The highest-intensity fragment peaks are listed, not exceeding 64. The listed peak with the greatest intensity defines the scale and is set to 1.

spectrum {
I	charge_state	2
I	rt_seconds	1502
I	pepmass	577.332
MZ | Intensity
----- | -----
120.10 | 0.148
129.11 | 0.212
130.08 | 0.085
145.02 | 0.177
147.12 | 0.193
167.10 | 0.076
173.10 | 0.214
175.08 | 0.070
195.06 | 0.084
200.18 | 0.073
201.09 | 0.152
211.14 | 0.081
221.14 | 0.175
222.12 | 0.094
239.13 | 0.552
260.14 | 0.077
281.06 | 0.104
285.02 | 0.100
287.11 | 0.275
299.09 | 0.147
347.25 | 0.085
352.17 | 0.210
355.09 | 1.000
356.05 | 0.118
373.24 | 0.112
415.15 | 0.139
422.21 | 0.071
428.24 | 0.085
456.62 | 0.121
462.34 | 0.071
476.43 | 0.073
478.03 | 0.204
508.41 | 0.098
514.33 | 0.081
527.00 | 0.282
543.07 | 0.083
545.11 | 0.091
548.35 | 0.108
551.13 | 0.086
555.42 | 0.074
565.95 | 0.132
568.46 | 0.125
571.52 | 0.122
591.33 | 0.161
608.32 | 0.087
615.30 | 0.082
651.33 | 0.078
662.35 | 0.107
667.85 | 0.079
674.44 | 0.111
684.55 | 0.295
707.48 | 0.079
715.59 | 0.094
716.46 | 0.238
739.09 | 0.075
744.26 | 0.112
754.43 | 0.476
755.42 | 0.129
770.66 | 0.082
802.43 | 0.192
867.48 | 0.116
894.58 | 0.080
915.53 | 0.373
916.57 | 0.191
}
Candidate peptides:
1) THIQATELLK 99%
Chemical formula: C51H88N14O16 | Matched intensity: 31% | Backbone bonds with an ion: 7 of 9 | Organism: Ruminiclostridium cellulolyticum | Measured neutral mass: 1152.649 Da | Residues the ladder does not order: A5-E7
Fragment matches:
ion	m/z
y1-H2O	129.11
y1	147.12
a2	211.14
b2-H2O	221.14
b2	239.13
y2	260.14
b3	352.17
y3	373.24
b4-H2O	462.34
y9++	527.00
p-H2O++	568.46
y6	674.44
y7	802.43
b8	894.58
y8	915.53
y8 M+1	916.57

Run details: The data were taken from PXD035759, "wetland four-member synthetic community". Conditions of this sample: organism: Ruminiclostridium cellulolyticum + Desulfovibrio vulgaris + Methanospirillum hungatei + Methanosaeta concilii; strain: H10 + Hildenborough + JF-1 + GP6; material: cells (quad-culture cell pellet); medium: modified VM medium with 10 g/L cellulose. Proteolysis: trypsin. How were the spectra acquired? On LTQ Orbitrap Elite, using HCD. The fragment scans are low resolution (about ±0.5 m/z).